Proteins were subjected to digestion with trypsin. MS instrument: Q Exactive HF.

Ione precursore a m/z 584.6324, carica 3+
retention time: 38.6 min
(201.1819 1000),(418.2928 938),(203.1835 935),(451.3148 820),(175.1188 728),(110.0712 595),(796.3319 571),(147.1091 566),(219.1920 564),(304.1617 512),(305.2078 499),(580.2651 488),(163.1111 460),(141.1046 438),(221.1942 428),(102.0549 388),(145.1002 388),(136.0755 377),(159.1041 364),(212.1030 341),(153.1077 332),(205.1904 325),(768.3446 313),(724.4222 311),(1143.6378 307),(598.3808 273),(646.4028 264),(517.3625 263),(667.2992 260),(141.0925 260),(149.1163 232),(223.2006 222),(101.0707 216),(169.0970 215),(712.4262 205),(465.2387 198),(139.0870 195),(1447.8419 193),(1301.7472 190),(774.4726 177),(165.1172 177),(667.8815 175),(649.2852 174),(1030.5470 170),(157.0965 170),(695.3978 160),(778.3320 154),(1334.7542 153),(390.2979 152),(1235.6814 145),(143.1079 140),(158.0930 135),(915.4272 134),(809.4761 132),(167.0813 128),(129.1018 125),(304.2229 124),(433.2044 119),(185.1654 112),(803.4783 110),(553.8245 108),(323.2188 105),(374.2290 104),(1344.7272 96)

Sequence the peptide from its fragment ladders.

With a charge of 3+, the precursor at m/z 584.6324 amounts to 1750.875 Da as a neutral molecule.

y ions in order from the C-terminus, measured from water plus a proton (19.018):
y1 451.3148: +432.2970 = K(+304.21)
y2 598.3808: +147.0660 = F
y3 712.4262: +114.0454 = N
y4 809.4761: +97.0499 = P
Taking the last y ion from MH+ leaves 942.41 = unidentified residues

b series, read from the N-terminus, beginning at a proton (1.007):
b1 465.2387: +464.2314 = C(+57.02) with the terminal +304.21
b2 580.2651: +115.0264 = D
b3 667.2992: +87.0341 = S
b4 796.3319: +129.0327 = E

From b 796.3319, y 809.4761 and the neutral mass: 147.08 = F

Answer: the peptide is (itraq8)-C(cam)DSEFPNFK(itraq8), with calculated mass 1750.881 Da.

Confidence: 0.99
Ions assigned: 102.0549 = E immonium, 305.2078 = intact tag, 451.3148 = y1, 465.2387 = b1, 580.2651 = b2, 598.3808 = y2, 649.2852 = b3-18, 667.2992 = b3, 695.3978 = y3-17, 712.4262 = y3, 768.3446 = a4, 778.3320 = b4-18, 796.3319 = b4, 809.4761 = y4